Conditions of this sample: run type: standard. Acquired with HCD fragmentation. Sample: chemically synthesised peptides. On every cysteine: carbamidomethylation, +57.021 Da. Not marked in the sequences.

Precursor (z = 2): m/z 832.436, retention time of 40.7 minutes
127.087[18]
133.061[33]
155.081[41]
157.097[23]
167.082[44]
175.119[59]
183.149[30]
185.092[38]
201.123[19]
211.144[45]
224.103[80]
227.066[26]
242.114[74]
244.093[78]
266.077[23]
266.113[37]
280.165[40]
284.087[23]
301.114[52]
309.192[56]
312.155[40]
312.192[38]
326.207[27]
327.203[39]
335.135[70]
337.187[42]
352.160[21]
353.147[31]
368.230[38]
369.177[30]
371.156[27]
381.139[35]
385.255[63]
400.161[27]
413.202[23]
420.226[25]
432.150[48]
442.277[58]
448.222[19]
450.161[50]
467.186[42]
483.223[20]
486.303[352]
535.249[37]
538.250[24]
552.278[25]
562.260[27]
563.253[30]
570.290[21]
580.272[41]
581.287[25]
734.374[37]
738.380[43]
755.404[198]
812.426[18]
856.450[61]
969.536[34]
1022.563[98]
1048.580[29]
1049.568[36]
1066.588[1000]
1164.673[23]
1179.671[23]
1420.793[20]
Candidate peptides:
#1 DQGPSIPLTPGDTPIR | 99%
PTMs: none
Formula: C72H118N20O25
Monoisotopic mass: 1662.8577 Da
Explained intensity: 70%
Observed mass: 1662.857 Da
Ion assignments: 127.087 -> int(GP-CO), 155.081 -> int(GP), 157.097 -> int(PS-CO), 167.082 -> int(PS-H2O), 175.119 -> y1, 183.149 -> int(IP-CO), 185.092 -> int(PS), 201.123 -> int(SI), 211.144 -> int(IP), 224.103 -> int(GPS-H2O), 227.066 -> b2-NH3, 242.114 -> int(GPS), 244.093 -> b2, 284.087 -> b3-NH3, 301.114 -> b3, 312.192 -> int(PLT), 368.230 -> y3-NH3, 371.156 -> int(TPGD), 381.139 -> b4-NH3, 385.255 -> y3, 467.186 -> b5-H2O, 486.303 -> y4, 580.272 -> b6-H2O, 738.380 -> y7-NH3, 755.404 -> y7, 856.450 -> y8, 969.536 -> y9, 1048.580 -> y10-H2O, 1049.568 -> y10-NH3, 1066.588 -> y10, 1179.671 -> y11